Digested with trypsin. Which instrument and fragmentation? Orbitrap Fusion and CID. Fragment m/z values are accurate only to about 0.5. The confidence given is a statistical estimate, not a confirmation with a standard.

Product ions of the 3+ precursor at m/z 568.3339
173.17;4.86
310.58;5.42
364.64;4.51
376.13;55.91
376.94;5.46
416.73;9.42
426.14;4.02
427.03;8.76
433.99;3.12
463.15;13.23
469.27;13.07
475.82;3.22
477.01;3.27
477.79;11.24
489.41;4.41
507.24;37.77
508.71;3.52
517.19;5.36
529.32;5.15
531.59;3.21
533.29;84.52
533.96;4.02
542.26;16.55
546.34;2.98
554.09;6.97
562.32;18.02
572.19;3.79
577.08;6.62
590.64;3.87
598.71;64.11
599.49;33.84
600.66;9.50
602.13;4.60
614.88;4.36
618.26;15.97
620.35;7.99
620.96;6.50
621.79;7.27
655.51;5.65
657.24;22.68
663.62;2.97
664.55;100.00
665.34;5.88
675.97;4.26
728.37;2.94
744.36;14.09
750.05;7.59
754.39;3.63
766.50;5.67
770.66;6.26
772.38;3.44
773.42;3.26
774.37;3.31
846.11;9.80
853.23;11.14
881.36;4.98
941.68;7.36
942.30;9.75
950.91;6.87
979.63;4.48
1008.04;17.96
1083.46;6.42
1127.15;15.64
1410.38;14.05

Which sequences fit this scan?
- [TMT6plex]-YVYVVTELMK[TMT6plex]	99%

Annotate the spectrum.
{"664.55": "b9²⁺", "533.29": "b7-H2O²⁺", "598.71": "b8²⁺", "376.13": "y1", "507.24": "y2", "562.32": "p-H2O³⁺", "542.26": "b7²⁺", "469.27": "b6-H2O²⁺ or b6-NH3²⁺", "477.79": "b6²⁺", "853.23": "b5", "416.73": "y5-H2O²⁺", "427.03": "b5²⁺", "620.35": "y3", "1083.46": "b7", "376.94": "y1 M+1", "310.58": "y3²⁺", "754.39": "b4"}

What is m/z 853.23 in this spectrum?
Ion: b5. m/z: 853.23. Corresponds to the first 5 residues (YVYVV), charge 1+.

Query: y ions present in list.
y1, y2 and y3.

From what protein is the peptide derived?
Ribosomal protein S6 kinase alpha-3 (RPS6KA3, P51812), residues 488 to 497.